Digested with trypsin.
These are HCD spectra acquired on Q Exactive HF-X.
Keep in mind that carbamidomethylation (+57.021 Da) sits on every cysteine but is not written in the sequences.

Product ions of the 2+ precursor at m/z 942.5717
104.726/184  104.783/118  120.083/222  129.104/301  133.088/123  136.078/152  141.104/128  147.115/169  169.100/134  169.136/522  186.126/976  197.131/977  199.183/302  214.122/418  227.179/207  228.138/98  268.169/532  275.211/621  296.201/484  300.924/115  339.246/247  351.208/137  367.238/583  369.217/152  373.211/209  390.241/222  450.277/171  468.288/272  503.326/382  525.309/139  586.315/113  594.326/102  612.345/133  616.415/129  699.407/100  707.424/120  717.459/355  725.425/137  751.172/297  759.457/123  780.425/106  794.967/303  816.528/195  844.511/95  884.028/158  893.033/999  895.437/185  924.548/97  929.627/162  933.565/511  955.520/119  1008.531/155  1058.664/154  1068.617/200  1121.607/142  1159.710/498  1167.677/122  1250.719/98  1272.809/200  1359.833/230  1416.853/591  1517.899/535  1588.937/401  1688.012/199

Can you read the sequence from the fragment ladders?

Neutral mass 1883.129 Da (precursor m/z 942.5717, 2+).

Series: y; read from: C-terminus; start: water plus a proton (19.018):
y1 147.115: +128.097 = K
y2 275.211: +128.096 = K
y3 390.241: +115.030 = D
y4 503.326: +113.085 = L/I
y5 616.415: +113.089 = L/I
y6 717.459: +101.044 = T
y7 816.528: +99.069 = V
y9 1058.664: +242.136 = a gap consistent with E + L/I, or K + N
y10 1159.710: +101.046 = T
y12 1359.833: +200.123 = a gap consistent with L/I + S, or T + V
y13 1416.853: +57.020 = G
y14 1517.899: +101.046 = T
y15 1588.937: +71.038 = A
y16 1688.012: +99.075 = V
Step from the last y ion to MH+: 196.12 = a gap consistent with P + V

b series, read from the N-terminus, starting from a proton (1.007):
b2 197.131: +196.124 = a gap consistent with P + V
b3 296.201: +99.070 = V
b4 367.238: +71.037 = A
b5 468.288: +101.050 = T
b6 525.309: +57.021 = G
b7 612.345: +87.036 = S
b8 725.425: +113.080 = L/I
b10 955.520: +230.095 = a gap consistent with E + T, or M + V
b11 1068.617: +113.097 = L/I
b12 1167.677: +99.060 = V

b 955.520 plus y 1058.664 differs from the neutral mass plus two protons by 129.04 = E

That gives [196.124]VATGSLTELVTLLDKK; these steps do not settle the rest. Leu and Ile weigh the same, so both are written L.

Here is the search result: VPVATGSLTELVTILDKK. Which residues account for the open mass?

Gap 196.124 -> VP (196.121)
The whole peptide comes to 1883.098 Da, against 1883.129 measured.

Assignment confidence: 99%
Interpreted peaks: y1-H2O (129.104) | y1 (147.115) | a2 (169.136) | b2 (197.131) | internal-IL-CO (199.183) | internal-IL (227.179) | internal-PVA (268.169) | y2 (275.211) | b3 (296.201) | a4 (339.246) | b4 (367.238) | internal-PVAT (369.217) | y3-NH3 (373.211) | y3 (390.241) | b5-H2O (450.277) | b5 (468.288) | y4 (503.326) | b6 (525.309) | b7 (612.345) | y5 (616.415) | b8-H2O (707.424) | y6 (717.459) | b8 (725.425) | y14++ (759.457) | y15++ (794.967) | y7 (816.528) | y16++ (844.511) | y17-H2O++ (884.028) | y17++ (893.033) | p-H2O++ (933.565) | b10 (955.520) | y9 (1058.664) | b11 (1068.617) | y10 (1159.710) | b12 (1167.677) | b13-H2O (1250.719) | y12 (1359.833) | y13 (1416.853) | y14 (1517.899) | y15 (1588.937) | y16 (1688.012)